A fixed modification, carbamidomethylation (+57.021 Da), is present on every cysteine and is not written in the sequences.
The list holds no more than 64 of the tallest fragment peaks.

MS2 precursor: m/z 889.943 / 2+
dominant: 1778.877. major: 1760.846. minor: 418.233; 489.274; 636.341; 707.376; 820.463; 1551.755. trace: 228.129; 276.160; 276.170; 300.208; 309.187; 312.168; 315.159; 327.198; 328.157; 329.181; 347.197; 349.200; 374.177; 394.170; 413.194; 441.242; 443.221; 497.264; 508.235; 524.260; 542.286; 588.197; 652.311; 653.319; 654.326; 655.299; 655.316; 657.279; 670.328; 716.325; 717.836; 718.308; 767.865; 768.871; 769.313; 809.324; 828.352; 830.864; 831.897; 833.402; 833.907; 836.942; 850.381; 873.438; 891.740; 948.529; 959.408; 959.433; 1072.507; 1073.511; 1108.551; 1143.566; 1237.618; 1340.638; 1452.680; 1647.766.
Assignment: INVNTECQLAFAAATR
Estimated probability: 99%
PTMs: only the fixed ones; Chemical formula: C75H123N23O25S; Monoisotopic mass: 1777.8781 Da; Residues the ladder does not order: T15-R16
Marked peaks:
228.129: b2
276.170: y2
309.187: b3-H2O
327.198: b3
328.157: int. NVN
347.197: y3
418.233: y4
441.242: b4
489.274: y5
542.286: b5
636.341: y6
653.319: b6-H2O
707.376: y7
717.836: y13-H2O^2
767.865: y14-NH3^2
820.463: y8
833.402: y15^2
833.907: y15^2 M+1
948.529: y9
959.433: b8
1072.507: b9
1108.551: y10
1143.566: b10
1237.618: y11
1452.680: y13
1551.755: y14
1647.766: y15-H2O
1778.877: parent

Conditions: enzyme=trypsin.